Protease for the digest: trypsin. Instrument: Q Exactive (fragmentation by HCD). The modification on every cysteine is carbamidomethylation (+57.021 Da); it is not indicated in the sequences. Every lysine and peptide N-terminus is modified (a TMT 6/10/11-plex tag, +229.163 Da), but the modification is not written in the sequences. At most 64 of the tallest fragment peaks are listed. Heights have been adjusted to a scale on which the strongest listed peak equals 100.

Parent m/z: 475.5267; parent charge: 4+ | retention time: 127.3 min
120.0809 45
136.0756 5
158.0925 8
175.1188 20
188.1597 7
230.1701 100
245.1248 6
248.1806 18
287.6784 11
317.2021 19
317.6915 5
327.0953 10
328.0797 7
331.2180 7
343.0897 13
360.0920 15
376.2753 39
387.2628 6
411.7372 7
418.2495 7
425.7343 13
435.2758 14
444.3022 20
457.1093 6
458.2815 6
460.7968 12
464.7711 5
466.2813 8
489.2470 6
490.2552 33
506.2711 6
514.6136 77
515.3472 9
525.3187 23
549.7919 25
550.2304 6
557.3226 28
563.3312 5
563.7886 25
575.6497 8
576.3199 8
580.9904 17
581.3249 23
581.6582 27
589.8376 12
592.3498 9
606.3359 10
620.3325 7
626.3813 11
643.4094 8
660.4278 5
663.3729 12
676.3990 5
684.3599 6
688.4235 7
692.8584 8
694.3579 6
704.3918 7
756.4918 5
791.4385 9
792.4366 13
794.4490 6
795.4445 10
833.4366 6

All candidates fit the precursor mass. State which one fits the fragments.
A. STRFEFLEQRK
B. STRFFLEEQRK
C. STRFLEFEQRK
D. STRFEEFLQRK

The answer is D. b and y ions that find a matching peak: 11 for A, 9 for B, 9 for C and 15 for D.

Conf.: 0.99
Fragment ions: {"F immonium": 120.0809, "intact tag": 230.1701, "b3^2": 287.6784, "b1": 317.2021, "y1": 376.2753, "y4^2": 387.2628, "b2": 418.2495, "b5^2": 425.7343, "y5^2": 460.7968, "b6^2": 490.2552, "y2-NH3": 515.3472, "y6^2": 525.3187, "b3-NH3": 557.3226, "b7^2": 563.7886, "y7-NH3^2": 581.3249, "y7^2": 589.8376, "b8^2": 620.3325, "y3-NH3": 643.4094, "y3": 660.4278, "y8^2": 663.3729, "b9^2": 684.3599, "b4-NH3": 704.3918, "y4-NH3": 756.4918, "b5-NH3": 833.4366}